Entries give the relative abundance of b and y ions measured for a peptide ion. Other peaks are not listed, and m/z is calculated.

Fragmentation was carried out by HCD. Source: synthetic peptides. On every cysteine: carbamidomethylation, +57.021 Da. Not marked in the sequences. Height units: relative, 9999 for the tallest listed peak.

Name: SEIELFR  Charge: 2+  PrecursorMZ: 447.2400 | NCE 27
806.441 [300] [y6]
677.398 [9999] [y5]
564.314 [6699] [y4]
435.271 [2900] [y3]
339.203 [400] [y5^2]
330.166 [300] [b3]
322.187 [1100] [y2]
217.082 [5698] [b2]
175.119 [800] [y1]

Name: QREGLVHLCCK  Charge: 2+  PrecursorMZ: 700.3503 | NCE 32
1253.588 [300] [b10]
1115.534 [600] [y9]
1093.557 [900] [b9]
986.491 [800] [y8]
933.526 [4199] [b8]
820.442 [4899] [b7]
816.385 [1400] [y6]
717.317 [5400] [y5]
683.383 [6801] [b6]
627.298 [2300] [b10^2]
584.315 [1899] [b5]
580.258 [5497] [y4]
547.282 [3899] [b9^2]
467.267 [3000] [b8^2]
467.174 [9999] [y3]
414.210 [500] [b3]
410.725 [6401] [b7^2]
307.143 [7402] [y2]
285.167 [900] [b2]
147.113 [800] [y1]

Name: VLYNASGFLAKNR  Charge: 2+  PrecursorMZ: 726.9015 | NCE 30
1278.684 [300] [b12]
1240.643 [3701] [y11]
1077.580 [4799] [y10]
963.537 [3999] [y9]
892.500 [7402] [y8]
852.425 [300] [b8]
805.468 [4099] [y7]
748.446 [1100] [y6]
705.357 [200] [b7]
677.367 [3200] [y12^2]
648.335 [200] [b6]
620.825 [9999] [y11^2]
601.378 [1500] [y5]
561.303 [1000] [b5]
539.294 [2800] [y10^2]
490.266 [600] [b4]
488.294 [1999] [y4]
482.272 [900] [y9^2]
446.754 [500] [y8^2]
417.257 [1200] [y3]
376.223 [900] [b3]
289.162 [1100] [y2]
213.160 [4799] [b2]
175.119 [700] [y1]

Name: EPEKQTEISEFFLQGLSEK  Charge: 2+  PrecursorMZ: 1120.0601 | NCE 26
1755.880 [4284] [y15]
1627.821 [7143] [y14]
1526.774 [4284] [y13]
1397.731 [5712] [y12]
1284.647 [9999] [y11]
1197.615 [2856] [y10]
1068.572 [4284] [y9]
1055.539 [7143] [y18^2]
1007.012 [2856] [y17^2]
955.473 [2856] [b8]
942.491 [7143] [y16^2]
921.504 [4284] [y8]
842.389 [2856] [b7]
774.436 [4284] [y7]
661.352 [4284] [y6]
612.299 [2856] [b5]
533.293 [5712] [y5]
363.187 [4284] [y3]

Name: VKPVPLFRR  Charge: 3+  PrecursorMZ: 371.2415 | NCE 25
688.425 [700] [y5]
506.824 [300] [y8^2]
442.777 [9999] [y7^2]
394.250 [300] [y6^2]
344.716 [3200] [y5^2]
228.171 [300] [b2]
175.119 [300] [y1]

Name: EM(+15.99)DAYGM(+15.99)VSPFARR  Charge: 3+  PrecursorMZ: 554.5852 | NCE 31
766.853 [200] [y13^2]
733.410 [300] [y6]
693.335 [8300] [y12^2]
646.378 [500] [y5]
635.822 [3899] [y11^2]
600.303 [9398] [y10^2]
518.771 [9999] [y9^2]
490.261 [1000] [y8^2]
416.743 [1000] [y7^2]
392.112 [200] [b3]
367.209 [1300] [y6^2]
323.693 [800] [y5^2]
277.085 [500] [b2]
175.119 [1200] [y1]

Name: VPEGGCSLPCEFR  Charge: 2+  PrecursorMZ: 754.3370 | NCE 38
1408.598 [500] [y12]
1311.546 [3899] [y11]
1182.503 [6801] [y10]
1125.482 [1500] [y9]
1068.460 [1300] [y8]
908.429 [3000] [y7]
821.397 [1600] [y6]
708.313 [9999] [y5]
704.803 [1100] [y12^2]
687.277 [300] [b7]
611.261 [700] [y4]
451.230 [500] [y3]
383.193 [200] [b4]
326.171 [500] [b3]
322.187 [2900] [y2]
197.128 [1400] [b2]
175.119 [2099] [y1]